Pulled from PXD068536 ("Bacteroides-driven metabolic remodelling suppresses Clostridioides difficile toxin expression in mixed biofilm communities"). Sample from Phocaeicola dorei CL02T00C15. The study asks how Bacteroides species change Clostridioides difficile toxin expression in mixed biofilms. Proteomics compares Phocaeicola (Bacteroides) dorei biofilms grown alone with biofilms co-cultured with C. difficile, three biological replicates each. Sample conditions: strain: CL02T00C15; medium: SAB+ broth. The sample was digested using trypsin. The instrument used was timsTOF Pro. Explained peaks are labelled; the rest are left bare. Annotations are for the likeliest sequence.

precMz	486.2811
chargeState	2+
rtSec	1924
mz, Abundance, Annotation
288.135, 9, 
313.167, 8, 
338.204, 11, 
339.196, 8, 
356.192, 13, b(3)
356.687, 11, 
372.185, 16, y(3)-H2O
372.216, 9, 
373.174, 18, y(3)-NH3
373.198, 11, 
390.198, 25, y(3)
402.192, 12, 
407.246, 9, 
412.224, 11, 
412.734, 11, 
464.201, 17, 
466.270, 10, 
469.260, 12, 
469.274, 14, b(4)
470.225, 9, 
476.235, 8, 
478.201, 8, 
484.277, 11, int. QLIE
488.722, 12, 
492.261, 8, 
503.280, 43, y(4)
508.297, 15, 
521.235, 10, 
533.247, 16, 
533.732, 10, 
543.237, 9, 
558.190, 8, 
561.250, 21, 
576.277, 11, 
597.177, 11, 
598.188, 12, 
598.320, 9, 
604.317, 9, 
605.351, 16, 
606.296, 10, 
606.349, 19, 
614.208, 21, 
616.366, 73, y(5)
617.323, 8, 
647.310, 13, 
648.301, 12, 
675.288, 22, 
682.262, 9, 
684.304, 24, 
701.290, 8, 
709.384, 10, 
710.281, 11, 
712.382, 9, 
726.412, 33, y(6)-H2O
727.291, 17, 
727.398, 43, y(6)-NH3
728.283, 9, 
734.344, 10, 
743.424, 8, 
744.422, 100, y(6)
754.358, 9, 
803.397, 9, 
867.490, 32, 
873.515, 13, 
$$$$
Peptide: NIQLIENK
P(correct): 99%
Intensity explained: 38%
Bonds covered: 4 of 7
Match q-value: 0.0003